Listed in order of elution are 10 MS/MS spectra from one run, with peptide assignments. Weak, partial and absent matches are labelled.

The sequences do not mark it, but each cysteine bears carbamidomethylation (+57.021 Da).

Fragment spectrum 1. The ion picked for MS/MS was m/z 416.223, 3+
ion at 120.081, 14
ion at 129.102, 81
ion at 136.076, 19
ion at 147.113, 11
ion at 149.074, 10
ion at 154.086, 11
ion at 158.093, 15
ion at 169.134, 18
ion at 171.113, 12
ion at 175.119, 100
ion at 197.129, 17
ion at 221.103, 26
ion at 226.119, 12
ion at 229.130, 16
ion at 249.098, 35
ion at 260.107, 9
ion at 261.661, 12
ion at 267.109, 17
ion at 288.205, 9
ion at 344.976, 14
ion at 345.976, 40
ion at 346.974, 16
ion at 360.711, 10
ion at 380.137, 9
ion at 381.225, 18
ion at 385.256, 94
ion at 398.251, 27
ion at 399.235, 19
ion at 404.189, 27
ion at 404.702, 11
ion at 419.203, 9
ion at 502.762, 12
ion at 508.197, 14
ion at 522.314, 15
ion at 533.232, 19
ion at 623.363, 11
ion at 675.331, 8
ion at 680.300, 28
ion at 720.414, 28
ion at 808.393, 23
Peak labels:
m/z 175.119: y1 +R
m/z 404.189: y4 +GGD
m/z 533.232: y5 +E
m/z 680.300: y6 +F
m/z 808.393: y7 +K
m/z 404.702: y7^2+
m/z 502.762: y9^2+ +PV
m/z 158.093: y1-NH3
m/z 226.119: b2-NH3
m/z 120.081: Imm-F
Assignment: KNPVKFEGGDR
P(correct): 99%

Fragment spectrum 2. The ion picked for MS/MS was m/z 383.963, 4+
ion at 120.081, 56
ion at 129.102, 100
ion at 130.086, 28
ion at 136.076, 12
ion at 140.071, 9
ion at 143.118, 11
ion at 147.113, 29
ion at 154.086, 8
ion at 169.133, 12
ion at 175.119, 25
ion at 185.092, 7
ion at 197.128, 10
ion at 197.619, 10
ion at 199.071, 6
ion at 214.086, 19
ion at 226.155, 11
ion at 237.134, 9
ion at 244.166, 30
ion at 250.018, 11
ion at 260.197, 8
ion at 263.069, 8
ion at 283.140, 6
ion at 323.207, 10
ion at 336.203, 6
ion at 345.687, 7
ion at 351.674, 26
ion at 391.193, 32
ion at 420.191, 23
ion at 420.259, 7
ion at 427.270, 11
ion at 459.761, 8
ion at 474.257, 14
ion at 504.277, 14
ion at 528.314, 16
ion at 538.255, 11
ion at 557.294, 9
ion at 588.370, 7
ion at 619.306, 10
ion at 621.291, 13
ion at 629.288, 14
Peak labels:
m/z 147.113: y1 +K
m/z 260.197: y2 +L
m/z 420.191: b7^2+
m/z 538.255: b9^2+ +VH
m/z 129.102: y1-H2O
m/z 130.086: y1-NH3
m/z 504.277: y9-NH3^2+
Assignment: RQHSSQDVHVVLK
P(correct): 90%

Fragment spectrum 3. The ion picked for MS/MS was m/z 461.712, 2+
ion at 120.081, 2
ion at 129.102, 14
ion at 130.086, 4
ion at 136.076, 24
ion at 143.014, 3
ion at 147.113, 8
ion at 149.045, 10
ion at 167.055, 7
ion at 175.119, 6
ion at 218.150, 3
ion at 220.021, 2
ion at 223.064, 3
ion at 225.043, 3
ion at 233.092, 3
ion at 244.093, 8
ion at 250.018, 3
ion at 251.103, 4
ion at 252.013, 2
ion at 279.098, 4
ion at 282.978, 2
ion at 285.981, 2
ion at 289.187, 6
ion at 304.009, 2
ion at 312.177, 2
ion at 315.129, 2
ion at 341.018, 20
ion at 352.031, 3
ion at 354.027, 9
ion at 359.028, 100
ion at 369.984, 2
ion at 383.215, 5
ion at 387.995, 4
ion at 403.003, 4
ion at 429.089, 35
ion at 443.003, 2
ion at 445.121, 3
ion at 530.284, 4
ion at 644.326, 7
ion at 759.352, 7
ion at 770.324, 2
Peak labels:
m/z 175.119: y1 +R
m/z 312.177: y2 +H
m/z 383.215: y3 +A
m/z 530.284: y4 +F
m/z 644.326: y5 +N
m/z 759.352: y6 +D
m/z 279.098: b2 +YD
m/z 251.103: a2
m/z 120.081: Imm-F
m/z 136.076: Imm-Y
Assignment: YDNFAHR
P(correct): 99%

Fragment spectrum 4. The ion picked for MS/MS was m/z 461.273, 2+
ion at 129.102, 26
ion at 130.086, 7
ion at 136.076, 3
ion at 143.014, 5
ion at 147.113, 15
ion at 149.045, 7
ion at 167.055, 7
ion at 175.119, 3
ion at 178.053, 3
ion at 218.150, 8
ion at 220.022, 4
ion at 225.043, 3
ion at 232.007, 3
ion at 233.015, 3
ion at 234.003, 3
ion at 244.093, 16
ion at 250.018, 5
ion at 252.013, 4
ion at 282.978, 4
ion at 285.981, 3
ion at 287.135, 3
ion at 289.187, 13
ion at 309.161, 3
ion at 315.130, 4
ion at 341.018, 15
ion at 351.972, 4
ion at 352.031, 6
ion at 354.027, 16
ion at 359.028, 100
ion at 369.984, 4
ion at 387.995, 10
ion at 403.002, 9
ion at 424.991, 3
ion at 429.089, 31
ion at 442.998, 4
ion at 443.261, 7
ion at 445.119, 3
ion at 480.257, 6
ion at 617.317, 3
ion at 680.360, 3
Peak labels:
m/z 147.113: y1 +K
m/z 680.360: y5
m/z 129.102: y1-H2O
m/z 130.086: y1-NH3
m/z 136.076: Imm-Y
Assignment: IKEYIQK
P(correct): 60%
Close rivals: none of these (confidence 40%)

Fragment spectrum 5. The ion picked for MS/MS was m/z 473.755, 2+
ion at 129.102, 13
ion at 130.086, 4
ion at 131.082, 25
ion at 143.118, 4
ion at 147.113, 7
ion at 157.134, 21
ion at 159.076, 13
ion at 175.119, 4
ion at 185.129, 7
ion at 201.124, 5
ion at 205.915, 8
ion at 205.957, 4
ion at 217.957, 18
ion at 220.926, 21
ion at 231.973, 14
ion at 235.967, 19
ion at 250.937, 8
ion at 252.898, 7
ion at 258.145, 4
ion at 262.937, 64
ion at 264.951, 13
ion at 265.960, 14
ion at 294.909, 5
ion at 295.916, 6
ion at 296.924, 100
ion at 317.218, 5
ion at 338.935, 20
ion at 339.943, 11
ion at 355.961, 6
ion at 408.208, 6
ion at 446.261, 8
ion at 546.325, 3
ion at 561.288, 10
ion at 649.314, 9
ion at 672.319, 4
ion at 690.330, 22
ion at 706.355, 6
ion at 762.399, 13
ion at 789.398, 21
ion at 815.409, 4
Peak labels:
m/z 147.113: y1 +K
m/z 258.145: b2 +KE
m/z 672.319: b5 +EER
m/z 129.102: y1-H2O
m/z 130.086: y1-NH3
Assignment: KEEERQK
P(correct): 65%
Close rivals: DLRTSPEK selected as M+1 (confidence 10%); none of these (confidence 25%)
More than one peptide fits the precursor and some of the fragments.

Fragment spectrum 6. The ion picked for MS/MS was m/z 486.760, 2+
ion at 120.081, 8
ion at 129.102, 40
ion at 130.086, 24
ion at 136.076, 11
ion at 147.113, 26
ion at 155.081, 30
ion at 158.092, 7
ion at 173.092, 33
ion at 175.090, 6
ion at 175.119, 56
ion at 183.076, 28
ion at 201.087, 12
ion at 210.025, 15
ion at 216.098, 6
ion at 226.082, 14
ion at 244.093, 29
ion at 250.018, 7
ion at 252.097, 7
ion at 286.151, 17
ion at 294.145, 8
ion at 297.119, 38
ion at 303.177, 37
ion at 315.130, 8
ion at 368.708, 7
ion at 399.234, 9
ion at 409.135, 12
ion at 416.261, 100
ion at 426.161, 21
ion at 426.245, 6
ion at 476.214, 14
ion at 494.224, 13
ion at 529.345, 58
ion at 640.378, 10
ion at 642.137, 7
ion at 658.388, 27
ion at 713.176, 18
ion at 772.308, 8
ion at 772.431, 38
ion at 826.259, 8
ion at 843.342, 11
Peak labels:
m/z 175.119: y1 +R
m/z 303.177: y2 +Q
m/z 416.261: y3 +L
m/z 529.345: y4 +I
m/z 658.388: y5 +E
m/z 772.431: y6 +N
m/z 201.087: b2 +EA
m/z 315.130: b3 +N
m/z 158.092: y1-NH3
m/z 286.151: y2-NH3
m/z 399.234: y3-NH3
m/z 640.378: y5-H2O
m/z 183.076: b2-H2O
m/z 297.119: b3-H2O
m/z 426.161: b4-H2O
m/z 173.092: a2
m/z 216.098: internal NE-CO
m/z 226.082: internal NE-H2O
m/z 244.093: internal NE
Assignment: EANEILQR
P(correct): 99%

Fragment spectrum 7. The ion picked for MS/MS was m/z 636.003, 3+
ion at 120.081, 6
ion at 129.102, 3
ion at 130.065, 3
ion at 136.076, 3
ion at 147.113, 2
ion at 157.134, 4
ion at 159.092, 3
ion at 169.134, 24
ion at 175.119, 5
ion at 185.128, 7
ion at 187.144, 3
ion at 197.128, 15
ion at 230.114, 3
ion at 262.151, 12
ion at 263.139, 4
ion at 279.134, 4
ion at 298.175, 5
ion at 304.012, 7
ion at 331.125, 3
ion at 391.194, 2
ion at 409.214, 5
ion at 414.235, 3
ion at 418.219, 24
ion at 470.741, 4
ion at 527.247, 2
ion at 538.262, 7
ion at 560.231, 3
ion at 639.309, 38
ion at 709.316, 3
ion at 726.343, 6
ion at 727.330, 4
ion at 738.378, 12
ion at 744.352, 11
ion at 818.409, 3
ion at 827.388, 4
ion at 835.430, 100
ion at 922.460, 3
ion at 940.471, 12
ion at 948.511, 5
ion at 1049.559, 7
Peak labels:
m/z 175.119: y1 +R
m/z 262.151: y2 +S
m/z 391.194: y3 +E
m/z 538.262: y4 +F
m/z 639.309: y5 +T
m/z 738.378: y6 +V
m/z 835.430: y7 +P
m/z 418.219: y7^2+
m/z 948.511: y8 +I
m/z 1049.559: y9 +T
m/z 185.128: b2 +LA
m/z 414.235: b4 +TQ
m/z 744.352: b7 +SNE
m/z 818.409: y7-NH3
m/z 409.214: y7-H2O^2+
m/z 726.343: b7-H2O
m/z 727.330: b7-NH3
m/z 940.471: b9-H2O
m/z 157.134: a2
m/z 169.134: internal PV-CO
m/z 197.128: internal PV
m/z 230.114: internal TQ
m/z 298.175: internal PVT
m/z 331.125: internal SNE
m/z 120.081: Imm-F
Assignment: LATQSNEITIPVTFESR
P(correct): 99%

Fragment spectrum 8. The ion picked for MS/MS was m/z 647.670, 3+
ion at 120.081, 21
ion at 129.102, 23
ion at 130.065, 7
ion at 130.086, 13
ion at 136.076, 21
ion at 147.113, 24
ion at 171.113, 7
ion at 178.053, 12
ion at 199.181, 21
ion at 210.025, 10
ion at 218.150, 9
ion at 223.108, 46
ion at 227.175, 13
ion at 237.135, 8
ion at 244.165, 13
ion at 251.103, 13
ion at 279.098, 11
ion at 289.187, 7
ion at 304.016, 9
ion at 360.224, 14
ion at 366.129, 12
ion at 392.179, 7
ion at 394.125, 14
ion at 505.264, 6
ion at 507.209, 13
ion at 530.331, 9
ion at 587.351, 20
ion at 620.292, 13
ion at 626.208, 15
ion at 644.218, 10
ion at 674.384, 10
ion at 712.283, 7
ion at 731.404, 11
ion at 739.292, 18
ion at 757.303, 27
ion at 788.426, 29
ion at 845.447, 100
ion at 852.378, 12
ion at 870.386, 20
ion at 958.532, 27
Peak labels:
m/z 147.113: y1 +K
m/z 218.150: y2 +A
m/z 289.187: y3 +A
m/z 360.224: y4 +A
m/z 530.331: y6 +GL
m/z 587.351: y7 +G
m/z 674.384: y8 +S
m/z 731.404: y9 +G
m/z 788.426: y10 +G
m/z 845.447: y11 +G
m/z 958.532: y12 +I
m/z 251.103: b2 +SY
m/z 366.129: b3 +D
m/z 644.218: b5 +YD
m/z 757.303: b6 +L
m/z 870.386: b7 +I
m/z 129.102: y1-H2O
m/z 130.086: y1-NH3
m/z 626.208: b5-H2O
m/z 739.292: b6-H2O
m/z 852.378: b7-H2O
m/z 223.108: a2
m/z 171.113: internal IG
m/z 199.181: internal LI-CO
m/z 227.175: internal LI
m/z 279.098: internal YD
m/z 392.179: internal YDL
m/z 394.125: internal DYD
m/z 505.264: internal YDLI
m/z 507.209: internal DYDL
m/z 136.076: Imm-Y
Assignment: SYDYDLIIIGGGSGGLAAAK
P(correct): 99%

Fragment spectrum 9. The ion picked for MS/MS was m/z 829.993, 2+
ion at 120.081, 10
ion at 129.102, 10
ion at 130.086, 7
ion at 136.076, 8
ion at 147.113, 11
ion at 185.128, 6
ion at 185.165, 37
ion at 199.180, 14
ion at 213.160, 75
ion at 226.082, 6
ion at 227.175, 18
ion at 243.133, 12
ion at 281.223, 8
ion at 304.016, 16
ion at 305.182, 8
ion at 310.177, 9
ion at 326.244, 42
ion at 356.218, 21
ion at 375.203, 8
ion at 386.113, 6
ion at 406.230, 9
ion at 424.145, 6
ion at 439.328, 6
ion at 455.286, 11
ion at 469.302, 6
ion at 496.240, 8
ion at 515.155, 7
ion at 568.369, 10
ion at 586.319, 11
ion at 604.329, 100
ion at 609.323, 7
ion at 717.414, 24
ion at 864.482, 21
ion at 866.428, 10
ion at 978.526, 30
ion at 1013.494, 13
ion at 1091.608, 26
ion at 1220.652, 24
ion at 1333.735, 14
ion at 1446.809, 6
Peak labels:
m/z 147.113: y1 +K
m/z 305.182: y3 +GT
m/z 406.230: y4 +T
m/z 604.329: y6 +PT
m/z 717.414: y7 +L
m/z 864.482: y8 +F
m/z 978.526: y9 +N
m/z 1091.608: y10 +L
m/z 1220.652: y11 +E
m/z 1333.735: y12 +L
m/z 1446.809: y13 +L
m/z 213.160: b2 +LV
m/z 326.244: b3 +L
m/z 439.328: b4 +L
m/z 568.369: b5 +E
m/z 129.102: y1-H2O
m/z 130.086: y1-NH3
m/z 586.319: y6-H2O
m/z 185.165: a2
m/z 199.180: internal LL-CO
m/z 227.175: internal LL
m/z 243.133: internal LE
m/z 356.218: internal LLE
m/z 375.203: internal LNF
m/z 455.286: internal VLLE
m/z 469.302: internal LLEL
m/z 120.081: Imm-F
Assignment: LVLLELNFLPTTGTK
P(correct): 99%

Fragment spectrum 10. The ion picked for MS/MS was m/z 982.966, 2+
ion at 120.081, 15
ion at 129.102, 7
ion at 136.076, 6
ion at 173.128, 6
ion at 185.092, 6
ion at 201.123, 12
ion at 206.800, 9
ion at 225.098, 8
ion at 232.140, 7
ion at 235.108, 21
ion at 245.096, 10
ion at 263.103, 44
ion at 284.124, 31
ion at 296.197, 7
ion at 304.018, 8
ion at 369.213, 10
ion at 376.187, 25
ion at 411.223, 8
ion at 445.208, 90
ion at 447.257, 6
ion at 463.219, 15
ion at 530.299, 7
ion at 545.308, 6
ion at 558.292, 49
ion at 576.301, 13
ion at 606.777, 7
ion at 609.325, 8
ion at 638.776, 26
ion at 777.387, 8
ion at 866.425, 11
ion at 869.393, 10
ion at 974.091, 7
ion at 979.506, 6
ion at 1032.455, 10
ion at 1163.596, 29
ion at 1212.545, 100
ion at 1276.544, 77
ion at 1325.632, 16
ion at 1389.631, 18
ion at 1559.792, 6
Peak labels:
m/z 232.140: y2 +GR
m/z 869.393: y8
m/z 1032.455: y9 +Y
m/z 1276.544: y11 +PM[+15.9949]
m/z 638.776: y11^2+
m/z 1389.631: y12 +I
m/z 263.103: b2 +DF
m/z 376.187: b3 +I
m/z 463.219: b4 +S
m/z 576.301: b5 +I
m/z 1212.545: y11-CH4SO
m/z 606.777: y11-CH4SO^2+
m/z 1325.632: y12-CH4SO
m/z 445.208: b4-H2O
m/z 558.292: b5-H2O
m/z 235.108: a2
m/z 173.128: internal IS-CO
m/z 201.123: internal IS
m/z 245.096: internal PM[+15.9949]
m/z 120.081: Imm-F
m/z 136.076: Imm-Y
Assignment: DFISIIPM[+15.9949]YGCFSSVGR
P(correct): 99%

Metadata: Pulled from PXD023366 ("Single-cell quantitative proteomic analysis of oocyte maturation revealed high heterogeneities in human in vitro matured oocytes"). Organism of origin: Homo sapiens. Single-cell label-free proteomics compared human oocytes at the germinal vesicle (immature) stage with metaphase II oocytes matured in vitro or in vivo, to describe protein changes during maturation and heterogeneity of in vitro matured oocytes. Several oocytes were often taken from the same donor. Single oocytes lysed in RapiGest, reduced with DTT, alkylated with iodoacetamide, digested with trypsin, desalted on StageTips; label-free LC-MS/MS on a Q Exactive HF. Experimental condition: material: oocyte (single cell); time: metaphase II; treatment: in vivo maturation. The peptides result from digestion with trypsin. Acquired on Q Exactive HF with HCD.